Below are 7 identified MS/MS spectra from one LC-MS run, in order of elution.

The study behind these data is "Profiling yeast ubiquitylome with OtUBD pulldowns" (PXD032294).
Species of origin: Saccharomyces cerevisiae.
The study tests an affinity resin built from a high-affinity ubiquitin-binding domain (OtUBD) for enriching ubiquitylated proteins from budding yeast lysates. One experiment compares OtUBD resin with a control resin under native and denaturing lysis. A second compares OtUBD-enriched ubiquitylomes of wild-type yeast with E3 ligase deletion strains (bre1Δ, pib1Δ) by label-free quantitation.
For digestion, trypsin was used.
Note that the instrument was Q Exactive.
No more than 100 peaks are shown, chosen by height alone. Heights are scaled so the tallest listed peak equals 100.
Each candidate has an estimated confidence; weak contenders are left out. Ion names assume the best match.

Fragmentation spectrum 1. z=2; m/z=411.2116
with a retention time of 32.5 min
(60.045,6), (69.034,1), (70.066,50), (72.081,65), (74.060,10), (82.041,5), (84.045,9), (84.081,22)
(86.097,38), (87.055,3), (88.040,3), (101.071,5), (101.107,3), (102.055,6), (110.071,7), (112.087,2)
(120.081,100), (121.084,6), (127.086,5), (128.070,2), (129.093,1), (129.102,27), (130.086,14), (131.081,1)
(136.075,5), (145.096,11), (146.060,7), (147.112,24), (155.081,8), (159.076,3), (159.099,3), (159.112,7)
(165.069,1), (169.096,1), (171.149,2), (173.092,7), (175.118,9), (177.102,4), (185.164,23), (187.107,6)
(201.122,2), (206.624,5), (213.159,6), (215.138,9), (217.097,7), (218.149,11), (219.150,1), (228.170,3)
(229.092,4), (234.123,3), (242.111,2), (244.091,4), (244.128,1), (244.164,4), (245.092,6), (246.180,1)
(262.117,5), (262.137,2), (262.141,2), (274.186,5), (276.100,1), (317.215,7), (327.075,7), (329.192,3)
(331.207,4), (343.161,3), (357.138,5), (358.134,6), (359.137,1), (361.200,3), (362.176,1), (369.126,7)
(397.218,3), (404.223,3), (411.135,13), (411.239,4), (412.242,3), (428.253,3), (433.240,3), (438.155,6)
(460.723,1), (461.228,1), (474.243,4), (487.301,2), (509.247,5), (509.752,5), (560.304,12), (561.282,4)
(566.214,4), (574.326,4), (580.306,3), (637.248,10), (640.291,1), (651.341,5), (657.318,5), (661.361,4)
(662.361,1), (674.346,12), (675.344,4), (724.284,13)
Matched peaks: 147.112 is y1, 218.149 is y2, 317.215 is y3, 560.304 is y5, 674.346 is y6, 262.117 is b2, 129.102 is y1-H2O, 130.086 is y1-NH3, 201.122 is y2-NH3, 428.253 is y4-H2O, 657.318 is y6-NH3, 245.092 is b2-NH3, 234.123 is a2, 343.161 is int(NEV), 358.134 is int(NNE), 72.081 is imm(V), 84.045 is imm(E-H2O), 84.081 is imm(K-NH3), 87.055 is imm(N), 101.107 is imm(K), 102.055 is imm(E), 120.081 is imm(F), 121.084 is imm(F) iso1, 219.150 is y2 iso1, 359.137 is int(NNE) iso1, 675.344 is y6 iso1
Match: FNNEVAK
Confidence: high
Measured neutral mass: 820.409 Da
Apparently also in the isolation window: VSAQC[Methylthio]NR, 2+, precursor 412.18. Ions: 175.118 is y1, 187.107 is b2, 438.155 is y3, 566.214 is y4, 637.248 is y5, 724.284 is y6

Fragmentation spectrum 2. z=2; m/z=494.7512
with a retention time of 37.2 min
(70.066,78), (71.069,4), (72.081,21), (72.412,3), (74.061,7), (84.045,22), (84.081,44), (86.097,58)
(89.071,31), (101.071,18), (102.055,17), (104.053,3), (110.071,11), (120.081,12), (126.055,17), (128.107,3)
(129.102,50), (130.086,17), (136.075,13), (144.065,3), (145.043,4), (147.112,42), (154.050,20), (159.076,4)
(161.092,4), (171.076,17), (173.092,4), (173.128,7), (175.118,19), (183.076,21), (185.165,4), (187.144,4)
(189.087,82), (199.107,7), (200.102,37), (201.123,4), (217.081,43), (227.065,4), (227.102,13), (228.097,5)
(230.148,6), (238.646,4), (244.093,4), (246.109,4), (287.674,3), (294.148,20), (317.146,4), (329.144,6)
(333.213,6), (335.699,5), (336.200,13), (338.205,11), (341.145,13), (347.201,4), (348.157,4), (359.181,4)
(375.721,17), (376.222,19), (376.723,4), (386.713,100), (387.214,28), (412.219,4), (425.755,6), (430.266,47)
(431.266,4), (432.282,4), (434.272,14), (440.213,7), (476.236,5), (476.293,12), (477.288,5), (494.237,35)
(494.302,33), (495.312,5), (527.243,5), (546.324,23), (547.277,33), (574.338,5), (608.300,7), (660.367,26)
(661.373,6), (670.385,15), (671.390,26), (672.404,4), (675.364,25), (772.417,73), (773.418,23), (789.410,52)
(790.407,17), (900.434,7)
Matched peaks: 147.112 is y1, 333.213 is y3, 432.282 is y4, 546.324 is y5, 675.364 is y6, 772.417 is y7, 386.713 is y7++, 217.081 is b2, 129.102 is y1-H2O, 130.086 is y1-NH3, 189.087 is a2, 341.145 is int(PEN), 440.213 is int(PENV), 527.243 is int(PENVS), 70.066 is imm(P), 72.081 is imm(V), 84.045 is imm(E-H2O), 84.081 is imm(K-NH3), 102.055 is imm(E), 71.069 is imm(P) iso1, 387.214 is y7++ iso1, 773.418 is y7 iso1
Match: SEPENVSVK
Confidence: high
Measured neutral mass: 987.488 Da

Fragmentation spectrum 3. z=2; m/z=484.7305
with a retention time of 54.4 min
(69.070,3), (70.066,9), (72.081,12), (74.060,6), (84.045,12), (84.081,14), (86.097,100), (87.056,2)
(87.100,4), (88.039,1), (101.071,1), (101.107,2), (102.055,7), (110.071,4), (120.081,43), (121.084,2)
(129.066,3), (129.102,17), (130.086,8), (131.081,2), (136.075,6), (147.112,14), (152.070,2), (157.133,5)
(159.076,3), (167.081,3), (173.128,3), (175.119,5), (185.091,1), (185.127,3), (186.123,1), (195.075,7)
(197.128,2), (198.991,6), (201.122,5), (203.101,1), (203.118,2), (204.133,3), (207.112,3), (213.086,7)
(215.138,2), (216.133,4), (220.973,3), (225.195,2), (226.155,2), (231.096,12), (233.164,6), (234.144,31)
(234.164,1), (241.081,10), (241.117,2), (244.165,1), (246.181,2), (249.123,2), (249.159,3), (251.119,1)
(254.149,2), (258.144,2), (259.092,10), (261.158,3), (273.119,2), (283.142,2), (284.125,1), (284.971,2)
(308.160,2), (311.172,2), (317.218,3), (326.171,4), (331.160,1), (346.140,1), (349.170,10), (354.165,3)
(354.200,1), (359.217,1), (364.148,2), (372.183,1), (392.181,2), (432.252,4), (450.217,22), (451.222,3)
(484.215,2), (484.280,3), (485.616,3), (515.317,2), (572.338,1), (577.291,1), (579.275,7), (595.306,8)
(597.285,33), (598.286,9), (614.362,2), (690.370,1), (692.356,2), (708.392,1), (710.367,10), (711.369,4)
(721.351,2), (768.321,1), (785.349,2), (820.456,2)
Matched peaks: 147.112 is y1, 234.144 is y2, 349.170 is y3, 450.217 is y4, 597.285 is y5, 710.367 is y6, 259.092 is b2, 129.102 is y1-H2O, 130.086 is y1-NH3, 216.133 is y2-H2O, 331.160 is y3-H2O, 579.275 is y5-H2O, 692.356 is y6-H2O, 241.081 is b2-H2O, 354.165 is b3-H2O, 102.055 is a1, 231.096 is a2, 233.164 is int(IF-CO), 249.123 is int(FT), 261.158 is int(IF), 346.140 is int(FTD-H2O), 364.148 is int(FTD), 74.060 is imm(T), 84.045 is imm(E-H2O), 84.081 is imm(K-NH3), 86.097 is imm(L/I), 88.039 is imm(D), 101.107 is imm(K), 120.081 is imm(F), 87.100 is imm(L/I) iso1, 121.084 is imm(F) iso1, 451.222 is y4 iso1, 598.286 is y5 iso1, 711.369 is y6 iso1
Match: EEIFTDSK
Confidence: high
Measured neutral mass: 967.446 Da

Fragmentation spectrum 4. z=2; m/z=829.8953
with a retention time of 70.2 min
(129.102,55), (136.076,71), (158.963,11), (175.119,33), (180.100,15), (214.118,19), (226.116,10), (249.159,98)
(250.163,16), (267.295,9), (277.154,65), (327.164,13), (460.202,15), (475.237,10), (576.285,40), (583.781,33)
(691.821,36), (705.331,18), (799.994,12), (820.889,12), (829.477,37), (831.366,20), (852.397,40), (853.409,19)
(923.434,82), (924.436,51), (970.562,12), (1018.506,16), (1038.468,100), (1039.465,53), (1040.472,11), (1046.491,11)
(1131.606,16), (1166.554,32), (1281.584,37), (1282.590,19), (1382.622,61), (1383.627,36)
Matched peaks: 175.119 is y1, 475.237 is y3, 576.285 is y4, 705.331 is y5, 852.397 is y6, 923.434 is y7, 1038.468 is y8, 1166.554 is y9, 583.781 is y9++, 1281.584 is y10, 1382.622 is y11, 691.821 is y11++, 277.154 is b2, 249.159 is a2, 820.889 is p-H2O++, 460.202 is int(TDKD), 136.076 is imm(Y), 250.163 is a2 iso1, 924.436 is y7 iso1, 1039.465 is y8 iso1, 1040.472 is y8 iso2, 1282.590 is y10 iso1, 1383.627 is y11 iso1
Match: YLTDKDAFETHYR
Confidence: high
Measured neutral mass: 1657.776 Da

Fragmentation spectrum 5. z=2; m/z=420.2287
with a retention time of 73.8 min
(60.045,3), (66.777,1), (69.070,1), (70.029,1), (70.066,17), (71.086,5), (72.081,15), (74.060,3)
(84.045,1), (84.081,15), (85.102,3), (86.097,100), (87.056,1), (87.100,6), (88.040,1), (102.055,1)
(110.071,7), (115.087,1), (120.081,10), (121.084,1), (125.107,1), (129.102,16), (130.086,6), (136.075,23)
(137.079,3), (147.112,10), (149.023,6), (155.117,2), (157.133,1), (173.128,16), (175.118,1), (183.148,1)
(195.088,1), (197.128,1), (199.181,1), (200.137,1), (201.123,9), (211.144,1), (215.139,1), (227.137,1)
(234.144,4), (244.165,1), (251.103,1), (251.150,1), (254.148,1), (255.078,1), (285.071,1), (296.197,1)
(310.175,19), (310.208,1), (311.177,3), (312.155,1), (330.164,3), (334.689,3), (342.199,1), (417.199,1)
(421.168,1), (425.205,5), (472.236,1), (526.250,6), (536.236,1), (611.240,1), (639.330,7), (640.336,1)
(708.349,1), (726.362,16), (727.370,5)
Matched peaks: 147.112 is y1, 310.175 is y2, 425.205 is y3, 526.250 is y4, 639.330 is y5, 726.362 is y6, 201.123 is b2, 129.102 is y1-H2O, 130.086 is y1-NH3, 708.349 is y6-H2O, 296.197 is b3-H2O, 173.128 is a2, 197.128 is int(LT-H2O), 215.139 is int(LT), 312.155 is int(LTD-H2O), 330.164 is int(LTD), 417.199 is int(SLTD), 60.045 is imm(S), 74.060 is imm(T), 84.081 is imm(K-NH3), 86.097 is imm(L/I), 88.040 is imm(D), 136.075 is imm(Y), 87.100 is imm(L/I) iso1, 137.079 is imm(Y) iso1, 311.177 is y2 iso1, 640.336 is y5 iso1, 727.370 is y6 iso1
Match: LSLTDYK
Confidence: high
Measured neutral mass: 838.443 Da

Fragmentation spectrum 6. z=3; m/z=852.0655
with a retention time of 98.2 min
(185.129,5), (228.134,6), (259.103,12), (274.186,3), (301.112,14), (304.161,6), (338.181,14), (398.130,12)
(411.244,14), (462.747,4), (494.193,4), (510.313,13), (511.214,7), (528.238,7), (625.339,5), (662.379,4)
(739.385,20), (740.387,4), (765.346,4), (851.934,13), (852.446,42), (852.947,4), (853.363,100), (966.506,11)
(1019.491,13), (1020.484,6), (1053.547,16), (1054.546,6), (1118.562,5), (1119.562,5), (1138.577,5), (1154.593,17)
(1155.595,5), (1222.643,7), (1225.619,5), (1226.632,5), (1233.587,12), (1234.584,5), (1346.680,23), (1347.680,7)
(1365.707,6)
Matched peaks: 274.186 is y2, 411.244 is y3, 510.313 is y4, 625.339 is y5, 739.385 is y6, 966.506 is y8, 1053.547 is y9, 1154.593 is y10, 1225.619 is y11, 740.387 is y6 iso1, 1054.546 is y9 iso1, 1155.595 is y10 iso1, 1226.632 is y11 iso1
Match: NANNLNLDTDDEATSNINDVHVR
Confidence: fairly high
Measured neutral mass: 2553.175 Da

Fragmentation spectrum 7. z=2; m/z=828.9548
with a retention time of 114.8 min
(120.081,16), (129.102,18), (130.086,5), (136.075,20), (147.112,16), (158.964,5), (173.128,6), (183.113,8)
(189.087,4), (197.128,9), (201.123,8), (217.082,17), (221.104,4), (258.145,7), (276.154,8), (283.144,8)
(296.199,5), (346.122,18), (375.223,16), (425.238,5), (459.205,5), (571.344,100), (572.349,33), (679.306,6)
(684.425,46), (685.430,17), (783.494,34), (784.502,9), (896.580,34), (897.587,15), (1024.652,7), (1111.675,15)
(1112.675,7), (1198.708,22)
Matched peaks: 147.112 is y1, 276.154 is y2, 375.223 is y3, 571.344 is y5, 684.425 is y6, 783.494 is y7, 896.580 is y8, 1024.652 is y9, 1111.675 is y10, 1198.708 is y11, 201.123 is b2, 459.205 is b4, 129.102 is y1-H2O, 130.086 is y1-NH3, 258.145 is y2-H2O, 183.113 is b2-H2O, 173.128 is a2, 189.087 is int(SE-CO), 197.128 is int(PV), 217.082 is int(SE), 296.199 is int(PVV), 346.122 is int(SEE), 425.238 is int(PVVE), 572.349 is y5 iso1, 685.430 is y6 iso1, 784.502 is y7 iso1, 897.587 is y8 iso1, 1112.675 is y10 iso1
Match: ISEESSQLVLPVVEK
Confidence: high
Measured neutral mass: 1655.895 Da